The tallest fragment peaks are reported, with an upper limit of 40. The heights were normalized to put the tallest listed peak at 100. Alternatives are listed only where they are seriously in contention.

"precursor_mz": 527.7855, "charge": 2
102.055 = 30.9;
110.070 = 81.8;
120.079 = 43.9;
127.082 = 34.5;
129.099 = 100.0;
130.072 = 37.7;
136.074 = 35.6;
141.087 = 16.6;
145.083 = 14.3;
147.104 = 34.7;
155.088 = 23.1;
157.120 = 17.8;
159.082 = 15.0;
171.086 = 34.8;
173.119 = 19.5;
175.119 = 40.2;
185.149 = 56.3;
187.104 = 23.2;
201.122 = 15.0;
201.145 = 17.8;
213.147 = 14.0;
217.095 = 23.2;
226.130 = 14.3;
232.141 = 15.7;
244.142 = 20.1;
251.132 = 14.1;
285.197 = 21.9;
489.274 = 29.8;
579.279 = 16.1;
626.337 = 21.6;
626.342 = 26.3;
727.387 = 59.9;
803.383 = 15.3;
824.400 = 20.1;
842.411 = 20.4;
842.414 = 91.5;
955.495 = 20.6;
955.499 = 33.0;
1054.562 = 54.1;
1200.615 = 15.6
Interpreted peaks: y1 175.119, y4 489.274, y5 626.337, y6 727.387, y7 842.411, y8 955.495, y7-H2O 824.400, p 1054.562, immonium H 110.070
Proposed sequence: VLDTHNSLR (confident, 99%)
Modifications: none
Molecular formula: C44H75N15O15
Monoisotopic mass: 1053.5567 Da
Precursor mass error: -0.2 ppm
Bonds covered: 6 of 8
Measured neutral mass: 1053.556 Da
Peptide ends: one end was not made by the enzyme
Order taken from the database: N6-L8

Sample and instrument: The sample was digested using trypsin.